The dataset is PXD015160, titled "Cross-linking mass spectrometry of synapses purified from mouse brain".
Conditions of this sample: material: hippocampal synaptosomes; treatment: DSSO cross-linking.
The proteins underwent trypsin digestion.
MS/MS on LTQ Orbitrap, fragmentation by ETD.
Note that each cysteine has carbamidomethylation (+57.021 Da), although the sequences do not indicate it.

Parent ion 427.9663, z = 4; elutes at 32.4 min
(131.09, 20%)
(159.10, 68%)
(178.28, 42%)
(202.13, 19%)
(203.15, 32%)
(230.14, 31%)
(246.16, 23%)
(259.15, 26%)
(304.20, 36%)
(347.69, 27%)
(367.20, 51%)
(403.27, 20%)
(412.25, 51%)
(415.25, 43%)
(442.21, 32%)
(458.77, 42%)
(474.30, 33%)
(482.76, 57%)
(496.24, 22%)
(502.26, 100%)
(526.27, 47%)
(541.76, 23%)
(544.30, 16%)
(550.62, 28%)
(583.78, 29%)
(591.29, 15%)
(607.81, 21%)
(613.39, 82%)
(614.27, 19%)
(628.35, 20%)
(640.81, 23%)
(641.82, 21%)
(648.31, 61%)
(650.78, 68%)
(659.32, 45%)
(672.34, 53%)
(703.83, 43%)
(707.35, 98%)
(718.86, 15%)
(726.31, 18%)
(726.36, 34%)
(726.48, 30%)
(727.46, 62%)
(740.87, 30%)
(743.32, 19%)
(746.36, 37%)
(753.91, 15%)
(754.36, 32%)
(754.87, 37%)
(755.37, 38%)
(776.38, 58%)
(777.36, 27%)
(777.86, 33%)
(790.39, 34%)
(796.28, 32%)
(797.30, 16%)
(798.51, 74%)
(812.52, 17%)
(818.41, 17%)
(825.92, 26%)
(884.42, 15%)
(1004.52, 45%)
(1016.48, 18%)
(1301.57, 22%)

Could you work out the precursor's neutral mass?
Neutral mass = 4 × (m/z − 1.00728) = 1707.836 Da.

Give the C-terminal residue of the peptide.
Residue: lysine (K).

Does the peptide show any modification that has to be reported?
Yes. To report: oxidation on M2.

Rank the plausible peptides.
VM(+15.99)LPPGAQHSDERGAK (98%)

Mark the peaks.
z1 +K (131.09), z2 +A (202.13), z3 +G (259.15), z4 +R (415.25), z5 +E (544.30), z6 +D (659.32), z7 +S (746.36), z8^2 +H (442.21), z10^2 +AQ (541.76), c6 (628.35), c9^2 +AQH (482.76), c10^2 +S (526.27), c11^2 +D (583.78), c12^2 +E (648.31), c13^2 +R (726.36), c14^2 +G (754.87), c15^2 +A (790.39), z8+H (884.42), c14^2+i (755.37)

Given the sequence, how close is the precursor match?
The error is -0.1 ppm relative to the theoretical m/z of 427.9663.

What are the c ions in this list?
c6, c9, c10, c11, c12, c13, c14 and c15.

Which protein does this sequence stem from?
Afadin (Afdn, Q9QZQ1), residues 300 to 315.